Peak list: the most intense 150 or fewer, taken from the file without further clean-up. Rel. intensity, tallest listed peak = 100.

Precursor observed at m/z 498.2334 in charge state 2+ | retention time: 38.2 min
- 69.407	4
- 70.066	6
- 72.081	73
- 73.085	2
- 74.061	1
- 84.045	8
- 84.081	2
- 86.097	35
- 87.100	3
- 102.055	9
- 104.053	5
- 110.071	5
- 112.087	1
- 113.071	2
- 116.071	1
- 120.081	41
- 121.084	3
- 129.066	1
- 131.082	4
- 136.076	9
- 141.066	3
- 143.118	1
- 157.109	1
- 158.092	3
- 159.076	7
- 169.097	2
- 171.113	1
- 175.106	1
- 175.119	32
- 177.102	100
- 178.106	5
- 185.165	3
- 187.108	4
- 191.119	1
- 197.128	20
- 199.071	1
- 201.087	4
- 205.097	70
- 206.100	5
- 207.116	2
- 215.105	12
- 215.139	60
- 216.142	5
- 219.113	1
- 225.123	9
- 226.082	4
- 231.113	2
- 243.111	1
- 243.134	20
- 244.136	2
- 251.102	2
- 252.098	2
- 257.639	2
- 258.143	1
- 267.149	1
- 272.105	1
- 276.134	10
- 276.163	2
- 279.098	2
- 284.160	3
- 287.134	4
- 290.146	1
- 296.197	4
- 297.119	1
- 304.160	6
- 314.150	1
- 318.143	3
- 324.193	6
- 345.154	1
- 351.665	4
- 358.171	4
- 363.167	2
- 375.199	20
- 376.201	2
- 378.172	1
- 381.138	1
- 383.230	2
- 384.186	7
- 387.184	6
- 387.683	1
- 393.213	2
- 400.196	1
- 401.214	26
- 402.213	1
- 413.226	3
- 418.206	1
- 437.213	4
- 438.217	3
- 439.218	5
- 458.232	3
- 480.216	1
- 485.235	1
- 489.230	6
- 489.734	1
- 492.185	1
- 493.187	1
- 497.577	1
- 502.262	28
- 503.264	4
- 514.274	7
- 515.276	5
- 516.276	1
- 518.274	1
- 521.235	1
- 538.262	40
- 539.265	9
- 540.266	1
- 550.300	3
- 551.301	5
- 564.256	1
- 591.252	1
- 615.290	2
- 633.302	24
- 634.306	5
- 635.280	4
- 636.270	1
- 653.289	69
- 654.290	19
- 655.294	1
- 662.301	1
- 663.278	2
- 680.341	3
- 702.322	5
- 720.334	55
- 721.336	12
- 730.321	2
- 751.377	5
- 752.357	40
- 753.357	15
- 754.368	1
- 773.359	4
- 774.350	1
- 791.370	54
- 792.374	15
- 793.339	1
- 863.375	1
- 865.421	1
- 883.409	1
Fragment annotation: y1 +R 175.12, y2 +E 304.16, y3 +P 401.21, y4 +T 502.26, y5 +M 633.30, y6 +S 720.33, y7 +A 791.37, b2 +GF 205.10, b3 +A 276.13, b4 +S 363.17, y1-H2O 157.11, y1-NH3 158.09, y2-NH3 287.13, y3-NH3 384.19, y4-NH3 485.24, y5-H2O 615.29, y6-H2O 702.32, y6-H2O 2+ 351.67, y7-H2O 773.36, y7-NH3 774.35, y7-H2O 2+ 387.18, b4-H2O 345.15, a2 177.10, p-H2O 2+ 489.23, AS-CO internal 131.08, AS-H2O internal 141.07, AS internal 159.08, FA-CO internal 191.12, FA internal 219.11, immonium P 70.07, immonium T 74.06, immonium E-H2O 84.05, immonium E 102.06, immonium M 104.05, immonium R-NH3 112.09, immonium F 120.08, immonium F 13C 121.08, a2 13C 178.11, b2 13C 206.10, y7-H2O 2+ 13C 387.68, p-H2O 2+ 13C 489.73, y4 13C 503.26, y5 13C 634.31, y6 13C 721.34, y7 13C 792.37
Candidate: GFASMTPER (confidence 0.99)
Mods: none
Monoisotopic mass: 994.4542 Da
Mass error: -2.0 ppm
Intensity explained: 49%
Backbone bonds with an ion: 7 of 8
Neutral mass: 994.452 Da
Order not fixed by the main ion series: G1-F2

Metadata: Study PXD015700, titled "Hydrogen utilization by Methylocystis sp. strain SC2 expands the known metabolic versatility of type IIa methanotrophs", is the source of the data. Source species: Methylocystis hydrogenophila. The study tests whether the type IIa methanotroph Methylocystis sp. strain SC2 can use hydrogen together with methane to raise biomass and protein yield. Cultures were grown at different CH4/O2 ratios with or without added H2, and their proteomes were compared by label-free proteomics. Conditions of this sample: strain: SC2; material: cells. Digestion enzyme: trypsin. Measurements were performed with Q Exactive as the instrument.